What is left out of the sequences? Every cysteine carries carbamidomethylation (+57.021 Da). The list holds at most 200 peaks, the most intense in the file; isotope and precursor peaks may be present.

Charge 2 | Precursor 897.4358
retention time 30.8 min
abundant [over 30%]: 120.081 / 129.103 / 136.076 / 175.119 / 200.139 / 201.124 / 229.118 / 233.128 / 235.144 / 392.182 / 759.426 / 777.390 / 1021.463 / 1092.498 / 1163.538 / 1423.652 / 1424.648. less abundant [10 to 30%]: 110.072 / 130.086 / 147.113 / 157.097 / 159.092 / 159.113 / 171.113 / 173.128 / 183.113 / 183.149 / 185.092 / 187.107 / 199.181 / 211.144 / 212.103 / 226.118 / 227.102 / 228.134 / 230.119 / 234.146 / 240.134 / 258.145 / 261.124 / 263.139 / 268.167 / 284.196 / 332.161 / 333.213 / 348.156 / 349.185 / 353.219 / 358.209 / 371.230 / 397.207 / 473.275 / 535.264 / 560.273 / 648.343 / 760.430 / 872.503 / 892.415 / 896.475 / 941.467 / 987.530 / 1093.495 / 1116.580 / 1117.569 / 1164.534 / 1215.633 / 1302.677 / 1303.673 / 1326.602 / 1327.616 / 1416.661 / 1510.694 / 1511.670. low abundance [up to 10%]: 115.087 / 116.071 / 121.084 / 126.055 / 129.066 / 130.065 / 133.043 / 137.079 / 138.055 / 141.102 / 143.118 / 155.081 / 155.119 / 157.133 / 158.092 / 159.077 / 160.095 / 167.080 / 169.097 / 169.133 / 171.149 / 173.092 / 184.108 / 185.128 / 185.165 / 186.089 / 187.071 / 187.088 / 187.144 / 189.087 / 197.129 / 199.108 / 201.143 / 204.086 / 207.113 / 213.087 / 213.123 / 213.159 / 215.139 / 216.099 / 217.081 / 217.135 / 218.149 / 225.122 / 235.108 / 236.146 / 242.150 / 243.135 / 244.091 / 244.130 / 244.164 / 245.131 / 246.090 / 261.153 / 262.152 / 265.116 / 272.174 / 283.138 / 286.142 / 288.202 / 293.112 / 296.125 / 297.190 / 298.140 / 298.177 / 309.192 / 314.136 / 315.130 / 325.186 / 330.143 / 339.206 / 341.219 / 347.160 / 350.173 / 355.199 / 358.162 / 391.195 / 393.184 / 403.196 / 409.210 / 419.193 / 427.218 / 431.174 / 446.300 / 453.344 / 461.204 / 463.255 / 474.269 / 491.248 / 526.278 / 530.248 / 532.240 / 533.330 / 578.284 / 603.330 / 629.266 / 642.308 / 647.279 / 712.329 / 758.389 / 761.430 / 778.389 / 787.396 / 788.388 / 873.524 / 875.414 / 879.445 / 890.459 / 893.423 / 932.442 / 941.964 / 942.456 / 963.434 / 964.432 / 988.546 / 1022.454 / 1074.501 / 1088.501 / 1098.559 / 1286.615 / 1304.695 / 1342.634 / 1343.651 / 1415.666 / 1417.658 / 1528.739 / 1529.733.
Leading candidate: LGISPYAAEDEIWSSR
Probability correct: 0.99
Next best: nothing close
PTMs: none
Precursor error: -3.4 ppm
Explained intensity: 34%
Stretches of unproven order: L1-G2
Identified fragments:
136.076,Imm-Y
1423.652,y12
1092.498,y9
1163.538,y10
175.119,y1
1424.648,y12 isotope
777.390,y6
1021.463,y8
258.145,int(GIS)
332.161,y3-NH3
159.092,Imm-W
1326.602,y11
171.113,b2
1164.534,y10 isotope
892.415,y7
1093.495,y9 isotope
1510.694,y13
535.264,y4
353.219,b4-H2O
1327.616,y11 isotope
371.230,b4
349.185,y3
284.196,b3
648.343,y5
240.134,int(GIS-H2O)
348.156,int(SPY)
143.118,a2
893.423,y7 isotope
419.193,int(SPYA)
778.389,y6 isotope
262.152,y2
358.162,int(DEI)
712.329,y12++
158.092,y1-NH3
160.095,Imm-W isotope
298.177,int(ISP)
137.079,Imm-Y isotope
330.143,int(SPY-H2O)
355.199,int(GISP)
403.196,int(PYAA)
532.240,int(PYAAE)

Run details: Cleaved with trypsin. Run on Q Exactive.